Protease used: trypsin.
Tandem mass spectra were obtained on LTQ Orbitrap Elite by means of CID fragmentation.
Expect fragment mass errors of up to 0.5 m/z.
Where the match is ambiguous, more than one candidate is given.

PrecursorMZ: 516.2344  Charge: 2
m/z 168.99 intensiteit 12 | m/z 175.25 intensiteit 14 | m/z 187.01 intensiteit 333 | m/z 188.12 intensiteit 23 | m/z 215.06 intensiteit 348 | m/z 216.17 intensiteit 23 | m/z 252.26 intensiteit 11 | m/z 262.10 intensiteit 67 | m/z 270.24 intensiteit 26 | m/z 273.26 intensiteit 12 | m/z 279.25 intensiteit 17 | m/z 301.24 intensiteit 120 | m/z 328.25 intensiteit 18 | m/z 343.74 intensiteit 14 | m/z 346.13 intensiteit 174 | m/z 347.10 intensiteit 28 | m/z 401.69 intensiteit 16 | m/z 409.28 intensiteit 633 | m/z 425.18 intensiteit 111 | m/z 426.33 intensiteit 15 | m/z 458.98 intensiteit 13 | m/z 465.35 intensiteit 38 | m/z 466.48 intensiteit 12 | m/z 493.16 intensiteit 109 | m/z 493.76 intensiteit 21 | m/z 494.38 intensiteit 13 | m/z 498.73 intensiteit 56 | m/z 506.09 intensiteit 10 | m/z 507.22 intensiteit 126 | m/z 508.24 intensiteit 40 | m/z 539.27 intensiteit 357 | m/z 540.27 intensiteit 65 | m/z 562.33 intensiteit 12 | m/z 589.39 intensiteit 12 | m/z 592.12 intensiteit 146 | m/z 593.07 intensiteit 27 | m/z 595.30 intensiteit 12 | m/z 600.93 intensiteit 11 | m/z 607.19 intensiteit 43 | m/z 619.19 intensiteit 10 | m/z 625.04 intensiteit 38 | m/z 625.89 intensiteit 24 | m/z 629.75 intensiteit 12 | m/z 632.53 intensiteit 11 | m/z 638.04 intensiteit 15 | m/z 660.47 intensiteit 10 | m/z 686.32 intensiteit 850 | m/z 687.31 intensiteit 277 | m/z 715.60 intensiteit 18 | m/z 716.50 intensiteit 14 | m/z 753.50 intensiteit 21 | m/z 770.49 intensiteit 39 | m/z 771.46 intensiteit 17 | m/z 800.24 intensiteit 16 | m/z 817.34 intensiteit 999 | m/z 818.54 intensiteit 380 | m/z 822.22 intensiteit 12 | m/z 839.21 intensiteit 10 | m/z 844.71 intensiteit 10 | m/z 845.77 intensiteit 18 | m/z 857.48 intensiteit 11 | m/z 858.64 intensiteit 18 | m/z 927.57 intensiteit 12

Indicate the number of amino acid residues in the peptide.
It has 8 residues.

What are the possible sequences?
DVMFNYSR 0.99

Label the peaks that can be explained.
187.01 -> a2; 215.06 -> b2; 262.10 -> y2; 270.24 -> y4(2+); 346.13 -> b3; 409.28 -> y6(2+); 425.18 -> y3; 426.33 -> y3+i; 493.16 -> b4; 507.22 -> p-18(2+); 539.27 -> y4; 540.27 -> y4+i; 607.19 -> b5; 686.32 -> y5; 687.31 -> y5+i; 770.49 -> b6; 771.46 -> b6+i; 817.34 -> y6

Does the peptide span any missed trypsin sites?
No, none.

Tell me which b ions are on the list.
b2, b3, b4, b5 and b6.

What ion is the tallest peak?
The peak at m/z 817.34 belongs to y6, i.e. the last 6 residues (MFNYSR), charge 1+.